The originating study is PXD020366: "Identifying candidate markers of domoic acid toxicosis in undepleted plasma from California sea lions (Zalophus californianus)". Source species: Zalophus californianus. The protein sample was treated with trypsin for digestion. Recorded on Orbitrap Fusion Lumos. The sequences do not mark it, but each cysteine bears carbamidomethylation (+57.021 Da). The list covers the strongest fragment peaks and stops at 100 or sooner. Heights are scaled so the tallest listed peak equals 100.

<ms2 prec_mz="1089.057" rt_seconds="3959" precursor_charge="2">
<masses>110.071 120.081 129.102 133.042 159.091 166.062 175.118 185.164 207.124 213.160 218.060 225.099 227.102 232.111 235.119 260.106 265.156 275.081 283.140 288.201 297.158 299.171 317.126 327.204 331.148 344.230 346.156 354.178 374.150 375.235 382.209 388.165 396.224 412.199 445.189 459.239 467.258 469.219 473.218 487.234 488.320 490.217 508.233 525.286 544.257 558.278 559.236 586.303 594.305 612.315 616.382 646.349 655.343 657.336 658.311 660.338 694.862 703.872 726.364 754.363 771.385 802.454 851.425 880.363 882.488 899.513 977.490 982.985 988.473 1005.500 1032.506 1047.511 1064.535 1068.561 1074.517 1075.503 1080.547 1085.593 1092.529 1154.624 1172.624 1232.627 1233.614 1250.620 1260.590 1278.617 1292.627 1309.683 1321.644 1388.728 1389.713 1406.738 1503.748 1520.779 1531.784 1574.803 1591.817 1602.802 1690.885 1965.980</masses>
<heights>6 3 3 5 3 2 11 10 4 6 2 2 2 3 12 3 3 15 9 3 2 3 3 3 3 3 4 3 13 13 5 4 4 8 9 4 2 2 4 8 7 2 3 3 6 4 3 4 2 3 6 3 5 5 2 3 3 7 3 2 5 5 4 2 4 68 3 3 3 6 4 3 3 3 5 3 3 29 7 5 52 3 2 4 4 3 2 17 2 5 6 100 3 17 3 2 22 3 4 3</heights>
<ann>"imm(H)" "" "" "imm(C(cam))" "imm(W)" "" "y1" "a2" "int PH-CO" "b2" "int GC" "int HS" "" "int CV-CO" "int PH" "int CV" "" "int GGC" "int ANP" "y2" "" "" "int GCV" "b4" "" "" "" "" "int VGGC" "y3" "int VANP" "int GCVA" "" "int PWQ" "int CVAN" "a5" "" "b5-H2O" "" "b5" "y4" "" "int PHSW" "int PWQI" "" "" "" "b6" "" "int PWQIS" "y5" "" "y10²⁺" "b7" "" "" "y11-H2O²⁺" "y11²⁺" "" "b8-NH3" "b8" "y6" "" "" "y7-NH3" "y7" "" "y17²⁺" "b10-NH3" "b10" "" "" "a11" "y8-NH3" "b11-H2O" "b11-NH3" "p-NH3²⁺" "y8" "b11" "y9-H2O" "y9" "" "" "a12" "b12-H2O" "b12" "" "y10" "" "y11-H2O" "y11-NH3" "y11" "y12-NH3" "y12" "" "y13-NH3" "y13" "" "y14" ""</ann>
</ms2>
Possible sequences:
#1 IVGGCVANPHSWPWQISLR, confident, 99%
Modified residues: only the fixed ones
Elemental formula: C99H149N29O25S
Cleavages seen: 16 of 18
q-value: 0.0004
Source protein: Plasminogen (PLG, A0A6J2DWR4)
Position in protein: 583-601
Neutral mass: 2176.099 Da
Residues whose order the peaks leave open: I1-V2